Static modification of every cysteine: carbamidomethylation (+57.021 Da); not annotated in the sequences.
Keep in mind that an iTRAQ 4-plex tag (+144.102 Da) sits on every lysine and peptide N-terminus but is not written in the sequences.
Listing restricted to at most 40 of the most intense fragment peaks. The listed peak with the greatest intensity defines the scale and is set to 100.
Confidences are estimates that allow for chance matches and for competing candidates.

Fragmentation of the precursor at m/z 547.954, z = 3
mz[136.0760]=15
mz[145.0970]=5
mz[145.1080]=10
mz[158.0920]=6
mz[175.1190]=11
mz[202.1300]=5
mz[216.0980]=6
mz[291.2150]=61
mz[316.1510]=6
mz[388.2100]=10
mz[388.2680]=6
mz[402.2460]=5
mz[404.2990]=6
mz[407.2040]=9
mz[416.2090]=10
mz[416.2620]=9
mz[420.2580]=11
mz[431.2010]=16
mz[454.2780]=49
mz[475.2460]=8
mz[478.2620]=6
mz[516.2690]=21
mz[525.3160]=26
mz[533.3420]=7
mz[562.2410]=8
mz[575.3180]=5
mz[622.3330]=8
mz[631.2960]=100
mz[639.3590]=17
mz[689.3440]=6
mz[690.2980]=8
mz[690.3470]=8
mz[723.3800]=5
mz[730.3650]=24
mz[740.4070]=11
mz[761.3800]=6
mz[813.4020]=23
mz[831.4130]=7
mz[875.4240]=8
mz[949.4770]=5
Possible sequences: {"GWQDVTATNAYK": "99%"}
Bond coverage: 11 of 11; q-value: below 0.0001; Precursor neutral mass: 1640.840 Da
Peak annotations:
631.2960	b4
291.2150	y1
454.2780	y2
525.3160	y3
730.3650	b5
813.4020	b6-H2O
516.2690	b3
639.3590	y4
136.0760	imm Y
740.4070	y5
388.2100	b2
145.1080	whole tag
622.3330	y4-NH3
831.4130	b6
216.0980	internal-TN
316.1510	internal-DVT
202.1300	b1
723.3800	y5-NH3

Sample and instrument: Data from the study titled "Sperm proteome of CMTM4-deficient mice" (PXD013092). Species sampled: Mus musculus. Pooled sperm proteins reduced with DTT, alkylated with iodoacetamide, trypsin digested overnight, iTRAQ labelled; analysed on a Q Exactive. Protease used: trypsin. Spectra from Q Exactive.